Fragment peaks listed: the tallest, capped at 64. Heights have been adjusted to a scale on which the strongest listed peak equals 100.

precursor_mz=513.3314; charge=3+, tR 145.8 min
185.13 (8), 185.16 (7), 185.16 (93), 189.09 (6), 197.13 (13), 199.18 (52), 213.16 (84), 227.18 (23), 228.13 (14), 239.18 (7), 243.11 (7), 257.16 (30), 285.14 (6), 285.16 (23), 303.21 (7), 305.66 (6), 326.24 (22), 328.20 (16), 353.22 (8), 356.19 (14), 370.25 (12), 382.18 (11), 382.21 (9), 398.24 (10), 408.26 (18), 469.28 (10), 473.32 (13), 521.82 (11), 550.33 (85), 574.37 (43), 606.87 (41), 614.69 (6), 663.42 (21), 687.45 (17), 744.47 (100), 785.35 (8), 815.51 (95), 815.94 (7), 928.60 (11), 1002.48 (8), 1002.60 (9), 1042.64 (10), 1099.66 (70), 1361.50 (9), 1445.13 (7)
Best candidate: VLIIGGGLAGLTAVKR (99%)
Modified residues: none; Chemical formula: C70H128N20O18; Monoisotopic mass: 1536.9715 Da; Bonds covered: 11 of 15; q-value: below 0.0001; Source protein: Phytoene desaturase (CT0807, Q8KE83)
Fragment assignments: 185.13 int(LA) | 185.16 a2 | 199.18 int(LI-CO) | 213.16 b2 | 227.18 int(LI) | 228.13 int(IGG) | 285.16 int(IGGG) | 303.21 y2 | 326.24 b3 | 408.26 y8++ | 473.32 y4 | 521.82 y11++ | 550.33 y12++ | 574.37 y5 | 606.87 y13++ | 663.42 y14++ | 687.45 y6 | 744.47 y7 | 815.51 y8 | 928.60 y9 | 1042.64 y11 | 1099.66 y12

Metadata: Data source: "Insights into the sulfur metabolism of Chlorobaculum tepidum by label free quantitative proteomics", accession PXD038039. The sample was taken from Chlorobaculum tepidum TLS. Experimental condition: material: whole cell lysate; time: 40 hours post incubation. Proteins were digested with trypsin. Note that fragmentation was by HCD.